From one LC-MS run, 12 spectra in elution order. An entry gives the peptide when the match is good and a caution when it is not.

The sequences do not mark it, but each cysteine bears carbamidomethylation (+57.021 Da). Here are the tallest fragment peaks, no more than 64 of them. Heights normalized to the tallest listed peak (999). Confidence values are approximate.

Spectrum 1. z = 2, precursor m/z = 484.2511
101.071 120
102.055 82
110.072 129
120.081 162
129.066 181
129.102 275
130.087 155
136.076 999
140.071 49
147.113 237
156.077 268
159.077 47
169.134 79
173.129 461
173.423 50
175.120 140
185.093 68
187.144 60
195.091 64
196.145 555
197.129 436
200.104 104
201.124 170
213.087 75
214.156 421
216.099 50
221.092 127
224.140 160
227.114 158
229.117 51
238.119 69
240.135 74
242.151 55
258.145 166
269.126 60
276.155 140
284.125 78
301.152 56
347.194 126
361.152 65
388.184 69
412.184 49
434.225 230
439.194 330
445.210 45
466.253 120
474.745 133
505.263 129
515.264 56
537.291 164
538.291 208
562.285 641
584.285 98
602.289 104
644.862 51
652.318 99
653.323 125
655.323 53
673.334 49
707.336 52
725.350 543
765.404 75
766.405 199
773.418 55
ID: QIYGASAEK as its M+1 isotope
Match confidence: confident
Next best: -
Backbone bonds with an ion: 7 of 8
Peak identities: a1 (101.071); Imm-E (102.055); int GA (129.066); y1-H2O (129.102); y1-NH3 (130.087); Imm-Y (136.076); y1 (147.113); int AS (159.077); a2 (214.156); int GAS (216.099); int YG (221.092); b2-H2O (224.140); b2 (242.151); y2-H2O (258.145); y2 (276.155); y3 (347.194); b3-NH3 (388.184); y4 (434.225); b4-NH3 (445.210); prec-H2O(2+) (474.745); y5 (505.263); b5-H2O (515.264); y6 (562.285); b7-H2O (673.334); y7-H2O (707.336); y7 (725.350)

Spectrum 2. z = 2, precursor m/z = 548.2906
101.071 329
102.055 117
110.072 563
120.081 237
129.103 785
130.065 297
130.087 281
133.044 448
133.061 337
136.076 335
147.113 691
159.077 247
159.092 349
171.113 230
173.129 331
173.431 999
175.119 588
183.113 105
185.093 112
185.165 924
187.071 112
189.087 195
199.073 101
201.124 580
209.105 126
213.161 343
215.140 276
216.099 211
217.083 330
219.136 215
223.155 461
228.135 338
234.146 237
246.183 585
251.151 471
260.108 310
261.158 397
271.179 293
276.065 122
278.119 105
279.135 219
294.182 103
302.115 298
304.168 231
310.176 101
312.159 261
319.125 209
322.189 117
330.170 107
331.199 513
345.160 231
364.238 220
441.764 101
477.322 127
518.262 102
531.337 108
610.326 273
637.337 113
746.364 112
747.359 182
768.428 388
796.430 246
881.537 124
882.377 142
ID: GEISVAGATYK
Match confidence: leaning
Next best: -
Peak identities: Imm-E (102.055); y1-H2O (129.103); y1-NH3 (130.087); Imm-Y (136.076); y1 (147.113); a2 (159.077); b2 (187.071); y2 (310.176); y6 (610.326); y8 (796.430)

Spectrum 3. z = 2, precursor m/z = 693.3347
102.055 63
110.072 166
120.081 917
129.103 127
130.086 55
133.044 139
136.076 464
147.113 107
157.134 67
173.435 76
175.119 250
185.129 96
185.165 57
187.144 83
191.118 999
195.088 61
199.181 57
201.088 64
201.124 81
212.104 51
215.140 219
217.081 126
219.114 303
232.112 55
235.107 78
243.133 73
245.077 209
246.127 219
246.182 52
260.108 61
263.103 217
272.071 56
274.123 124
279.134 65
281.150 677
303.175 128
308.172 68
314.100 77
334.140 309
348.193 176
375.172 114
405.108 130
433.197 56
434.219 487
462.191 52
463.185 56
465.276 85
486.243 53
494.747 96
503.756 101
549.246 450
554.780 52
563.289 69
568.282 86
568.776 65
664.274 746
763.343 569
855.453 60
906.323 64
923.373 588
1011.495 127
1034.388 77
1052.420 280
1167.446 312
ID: CLTPEGLEAMHK
Match confidence: doubtful
Next best: -
Peak identities: Imm-E (102.055); Imm-H (110.072); y1-H2O (129.103); y1-NH3 (130.086); a1 (133.044); y1 (147.113); a2 (246.127); b2 (274.123); b3 (375.172); y4 (486.243); y9 (1011.495)

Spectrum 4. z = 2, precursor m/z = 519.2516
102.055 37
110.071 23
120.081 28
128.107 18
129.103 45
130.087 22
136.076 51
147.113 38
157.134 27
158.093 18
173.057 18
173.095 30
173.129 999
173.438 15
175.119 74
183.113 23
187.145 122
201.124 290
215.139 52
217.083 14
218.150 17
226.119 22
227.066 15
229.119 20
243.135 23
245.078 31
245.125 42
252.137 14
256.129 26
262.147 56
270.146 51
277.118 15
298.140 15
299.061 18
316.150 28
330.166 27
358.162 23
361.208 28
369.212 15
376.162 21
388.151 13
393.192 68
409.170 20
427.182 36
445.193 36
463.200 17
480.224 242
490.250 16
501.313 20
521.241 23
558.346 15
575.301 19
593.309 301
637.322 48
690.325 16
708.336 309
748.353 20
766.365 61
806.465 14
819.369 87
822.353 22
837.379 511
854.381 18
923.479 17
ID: SLEDLSMSR
Match confidence: confident
Next best: -
Precursor mass error: +2.6 ppm | Backbone bonds with an ion: 6 of 8
Peak identities: Imm-E (102.055); y1-NH3 (158.093); a2 (173.129); y1 (175.119); b2-H2O (183.113); b2 (201.124); int LE-CO (215.139); int ED-CO (217.083); int ED-H2O (227.066); int DL (229.119); int LE (243.135); int ED (245.078); y2-NH3 (245.125); int DLS-H2O (298.140); int DLS (316.150); b3 (330.166); int LED (358.162); y3-NH3 (376.162); y3 (393.192); b4-H2O (427.182); b4 (445.193); y4-NH3 (463.200); y4 (480.224); y5-H2O (575.301); y5 (593.309); y6-H2O (690.325); y6 (708.336); y7-H2O (819.369); y7 (837.379)

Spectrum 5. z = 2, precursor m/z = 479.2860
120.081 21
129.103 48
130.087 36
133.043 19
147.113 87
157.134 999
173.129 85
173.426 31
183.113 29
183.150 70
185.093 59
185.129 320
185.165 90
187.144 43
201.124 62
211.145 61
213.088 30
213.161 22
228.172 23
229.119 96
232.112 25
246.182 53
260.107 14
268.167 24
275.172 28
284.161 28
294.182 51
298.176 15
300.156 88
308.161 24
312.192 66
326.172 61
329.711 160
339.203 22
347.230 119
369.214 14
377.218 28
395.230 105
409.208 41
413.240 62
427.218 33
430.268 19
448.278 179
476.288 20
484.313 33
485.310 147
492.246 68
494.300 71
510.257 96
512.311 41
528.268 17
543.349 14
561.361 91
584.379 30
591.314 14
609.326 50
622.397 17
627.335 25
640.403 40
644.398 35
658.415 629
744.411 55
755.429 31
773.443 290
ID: ALDPLTTVK
Match confidence: confident
Next best: -
Precursor mass error: +3.3 ppm | Backbone bonds with an ion: 7 of 8
Peak identities: y1-H2O (129.103); y1-NH3 (130.087); y1 (147.113); a2 (157.134); int TV-CO (173.129); int TV-H2O (183.113); int PL-CO (183.150); int DP-CO (185.093); b2 (185.129); int TV (201.124); int PL (211.145); int DP (213.088); y2-H2O (228.172); int LD (229.119); y2 (246.182); int PLT-H2O (294.182); b3 (300.156); int PLT (312.192); int LDP (326.172); y6(2+) (329.711); y3 (347.230); int PLTT (413.240); int DPLT (427.218); y4-H2O (430.268); y4 (448.278); int PLTTV (512.311); y5-H2O (543.349); y5 (561.361); y6-H2O (640.403); y6 (658.415); y7-H2O (755.429); y7 (773.443)

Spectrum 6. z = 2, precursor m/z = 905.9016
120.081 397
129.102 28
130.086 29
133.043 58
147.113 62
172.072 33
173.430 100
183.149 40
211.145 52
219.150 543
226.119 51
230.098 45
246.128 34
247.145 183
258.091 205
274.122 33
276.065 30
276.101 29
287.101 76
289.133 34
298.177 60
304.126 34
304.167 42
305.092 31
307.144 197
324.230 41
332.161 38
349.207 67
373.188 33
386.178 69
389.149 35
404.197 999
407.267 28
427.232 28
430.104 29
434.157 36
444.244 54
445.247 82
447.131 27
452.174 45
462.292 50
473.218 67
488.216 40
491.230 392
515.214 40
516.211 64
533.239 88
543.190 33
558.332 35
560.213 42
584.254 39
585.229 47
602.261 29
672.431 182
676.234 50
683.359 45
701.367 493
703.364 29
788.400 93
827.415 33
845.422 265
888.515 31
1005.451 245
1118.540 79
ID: FVGNDCLCGSPLSPCK
Match confidence: confident
Next best: -
Precursor mass error: +2.1 ppm | Backbone bonds with an ion: 12 of 15
Peak identities: Imm-F (120.081); y1-H2O (129.102); y1-NH3 (130.086); Imm-C(cam) (133.043); y1 (147.113); int GN (172.072); int PL-CO (183.149); int PL (211.145); a2 (219.150); int PC-CO (230.098); int CL-CO (246.128); b2 (247.145); int PC (258.091); int CL (274.122); int DC (276.065); int GND (287.101); y2-H2O (289.133); int SPL (298.177); b3 (304.167); int CGS (305.092); y2 (307.144); int DCL (389.149); y3 (404.197); int CLC (434.157); int GNDC (447.131); y4-H2O (473.218); y4 (491.230); b5-NH3 (516.211); b5 (533.239); y6-H2O (683.359); y6 (701.367); y7 (788.400); y8-H2O (827.415); y8 (845.422); y9 (1005.451); y10 (1118.540)

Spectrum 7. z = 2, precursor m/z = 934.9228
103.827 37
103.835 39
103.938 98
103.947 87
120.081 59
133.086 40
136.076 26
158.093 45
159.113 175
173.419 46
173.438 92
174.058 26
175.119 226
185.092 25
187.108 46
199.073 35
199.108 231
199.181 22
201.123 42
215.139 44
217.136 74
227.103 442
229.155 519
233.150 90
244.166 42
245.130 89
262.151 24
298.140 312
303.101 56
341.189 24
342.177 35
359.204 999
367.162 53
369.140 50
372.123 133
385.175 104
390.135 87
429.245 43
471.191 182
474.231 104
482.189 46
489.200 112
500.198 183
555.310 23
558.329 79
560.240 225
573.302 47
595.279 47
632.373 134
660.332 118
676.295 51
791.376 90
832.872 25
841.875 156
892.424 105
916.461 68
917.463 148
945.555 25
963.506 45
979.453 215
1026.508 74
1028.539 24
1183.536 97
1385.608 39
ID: SVPEASDGFSTMSVDPSR
Match confidence: confident
Next best: -
Precursor mass error: +2.8 ppm | Backbone bonds with an ion: 12 of 17
Peak identities: Imm-F (120.081); y1-NH3 (158.093); a2 (159.113); y1 (175.119); b2 (187.108); y2 (262.151); int PEA (298.140); y3-H2O (341.189); y3-NH3 (342.177); y3 (359.204); int PEAS (385.175); y4 (474.231); int PEASD (500.198); y5 (573.302); y6 (660.332); y7 (791.376); y16-H2O(2+) (832.872); y16(2+) (841.875); y8 (892.424); y9 (979.453); y11 (1183.536); y13 (1385.608)

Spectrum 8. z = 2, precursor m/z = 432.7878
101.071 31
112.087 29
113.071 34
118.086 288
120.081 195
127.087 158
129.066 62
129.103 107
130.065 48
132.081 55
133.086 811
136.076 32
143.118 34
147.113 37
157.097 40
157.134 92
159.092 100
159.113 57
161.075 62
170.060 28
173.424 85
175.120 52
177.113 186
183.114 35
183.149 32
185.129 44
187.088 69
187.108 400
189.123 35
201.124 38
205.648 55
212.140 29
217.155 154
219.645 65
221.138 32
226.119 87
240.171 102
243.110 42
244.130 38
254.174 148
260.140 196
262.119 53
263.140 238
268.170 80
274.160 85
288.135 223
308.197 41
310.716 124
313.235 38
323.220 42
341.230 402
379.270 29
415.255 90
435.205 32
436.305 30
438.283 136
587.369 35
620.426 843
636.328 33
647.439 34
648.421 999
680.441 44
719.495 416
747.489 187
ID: ALRPPLVV
Match confidence: confident
Next best: -
Precursor mass error: +2.0 ppm | Backbone bonds with an ion: 6 of 7 | Organism: Arabidopsis thaliana
Peak identities: Imm-R-NH3 (112.087); y1 (118.086); a2 (157.134); b2 (185.129); y2 (217.155); b4(2+) (219.645); b5(2+) (268.170); int PPL (308.197); a3 (313.235); b3-H2O (323.220); b3 (341.230); b4 (438.283); a6 (620.426); b6 (648.421); y6 (680.441); a7 (719.495); b7 (747.489)

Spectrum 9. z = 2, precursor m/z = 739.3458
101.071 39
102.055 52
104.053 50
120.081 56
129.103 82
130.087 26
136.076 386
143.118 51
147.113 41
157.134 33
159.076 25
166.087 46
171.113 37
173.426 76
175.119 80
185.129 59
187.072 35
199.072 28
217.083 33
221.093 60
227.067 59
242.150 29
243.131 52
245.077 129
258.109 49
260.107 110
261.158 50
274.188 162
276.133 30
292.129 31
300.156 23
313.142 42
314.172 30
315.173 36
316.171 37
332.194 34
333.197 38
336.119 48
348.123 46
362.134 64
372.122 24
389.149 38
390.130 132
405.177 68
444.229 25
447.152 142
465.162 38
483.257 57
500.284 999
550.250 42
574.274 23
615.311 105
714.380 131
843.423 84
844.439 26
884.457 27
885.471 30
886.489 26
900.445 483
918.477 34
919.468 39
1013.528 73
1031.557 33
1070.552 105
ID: EDYGLGEVDPEVR
Match confidence: confident
Next best: -
Precursor mass error: +2.6 ppm | Backbone bonds with an ion: 10 of 12
Peak identities: a1 (102.055); Imm-Y (136.076); int GL-CO (143.118); int GE-CO (159.076); int GL (171.113); y1 (175.119); int GE (187.072); a2 (217.083); int YG (221.093); b2-H2O (227.067); b2 (245.077); y2 (274.188); int LGE (300.156); int DYG (336.119); b3-H2O (390.130); b4-H2O (447.152); b4 (465.162); y4-NH3 (483.257); y4 (500.284); y5 (615.311); y6 (714.380); y7 (843.423); y8 (900.445); y9 (1013.528); y10 (1070.552)

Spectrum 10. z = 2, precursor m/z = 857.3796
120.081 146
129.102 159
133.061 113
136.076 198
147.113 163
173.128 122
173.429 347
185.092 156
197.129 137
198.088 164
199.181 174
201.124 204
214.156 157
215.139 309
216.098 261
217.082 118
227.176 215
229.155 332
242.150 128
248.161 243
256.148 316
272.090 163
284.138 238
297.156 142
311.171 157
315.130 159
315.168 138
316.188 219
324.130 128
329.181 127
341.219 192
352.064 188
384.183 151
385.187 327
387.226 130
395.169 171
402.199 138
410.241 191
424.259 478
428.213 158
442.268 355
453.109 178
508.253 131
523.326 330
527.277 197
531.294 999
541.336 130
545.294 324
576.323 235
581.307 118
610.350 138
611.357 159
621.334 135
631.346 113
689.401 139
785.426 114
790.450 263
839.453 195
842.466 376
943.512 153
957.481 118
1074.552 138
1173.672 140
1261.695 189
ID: DCSYNMTPEELNIK
Match confidence: leaning
Next best: -
Peak identities: y1-H2O (129.102); Imm-Y (136.076); y1 (147.113); y7 (842.466); y8 (943.512); y9 (1074.552)

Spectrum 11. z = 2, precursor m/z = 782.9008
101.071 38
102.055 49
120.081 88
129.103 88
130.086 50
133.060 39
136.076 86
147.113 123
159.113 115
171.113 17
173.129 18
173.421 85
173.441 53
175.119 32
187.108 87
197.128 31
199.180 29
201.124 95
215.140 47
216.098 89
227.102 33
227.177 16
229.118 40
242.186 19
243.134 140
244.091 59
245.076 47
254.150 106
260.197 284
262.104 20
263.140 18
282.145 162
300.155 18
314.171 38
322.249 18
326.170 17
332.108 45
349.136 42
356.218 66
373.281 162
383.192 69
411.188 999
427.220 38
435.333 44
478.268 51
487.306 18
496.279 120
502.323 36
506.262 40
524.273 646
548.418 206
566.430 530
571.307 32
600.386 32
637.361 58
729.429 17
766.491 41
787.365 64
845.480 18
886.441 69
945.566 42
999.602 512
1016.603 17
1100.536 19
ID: SVDCSATSDLLAVVK
Match confidence: tentative
Next best: IDASEETAVM[+15.9949]ELLK [doubtful]
Another sequence also explains some of the peaks.
Peak identities under the best match: y1-H2O (129.103); y1-NH3 (130.086); y1 (147.113); a2 (159.113); b2 (187.108); y9 (945.566); y10 (1016.603)

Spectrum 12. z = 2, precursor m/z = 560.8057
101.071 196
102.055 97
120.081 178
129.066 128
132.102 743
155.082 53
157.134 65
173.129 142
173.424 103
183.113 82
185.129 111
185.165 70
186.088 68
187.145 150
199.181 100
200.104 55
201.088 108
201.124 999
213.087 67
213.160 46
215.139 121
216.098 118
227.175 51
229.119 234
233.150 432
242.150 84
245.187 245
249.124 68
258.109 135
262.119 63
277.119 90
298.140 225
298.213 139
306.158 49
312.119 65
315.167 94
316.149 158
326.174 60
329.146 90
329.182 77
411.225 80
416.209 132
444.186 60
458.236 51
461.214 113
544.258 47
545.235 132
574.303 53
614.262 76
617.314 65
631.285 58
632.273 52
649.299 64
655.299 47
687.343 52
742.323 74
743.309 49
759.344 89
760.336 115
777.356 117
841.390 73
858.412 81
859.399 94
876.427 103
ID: GAANFTSQVII
Match confidence: confident
Next best: -
Precursor mass error: +3.9 ppm | Backbone bonds with an ion: 7 of 10
Peak identities: a2 (101.071); Imm-F (120.081); b2 (129.066); y1 (132.102); b3 (200.104); y2-H2O (227.175); y2 (245.187); int SQV (315.167); b5-NH3 (444.186); b5 (461.214); b6-H2O (544.258); b6-NH3 (545.235); b7-H2O (631.285); b7-NH3 (632.273); b7 (649.299); b8-H2O (759.344); b8 (777.356); b9-H2O (858.412); b9-NH3 (859.399); b9 (876.427)

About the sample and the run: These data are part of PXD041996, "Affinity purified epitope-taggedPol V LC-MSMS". Biological source: Arabidopsis thaliana. Anti-FLAG affinity purification of Pol V from T87 cells, anion exchange, filter-aided urea/IAA processing, trypsin digestion; C18 nanoLC 60 min gradient, Q Exactive data-dependent top 10 HCD. Experimental condition: strain: T87 cell line; material: cultured cells; genotype: stably expressing 3xFLAG-10xHis-NRPE1 and GFP; extract: anti-FLAG affinity purified Pol V complex; medium: JPL3 medium. The digesting enzyme was trypsin. Data were collected with HCD fragmentation on Q Exactive.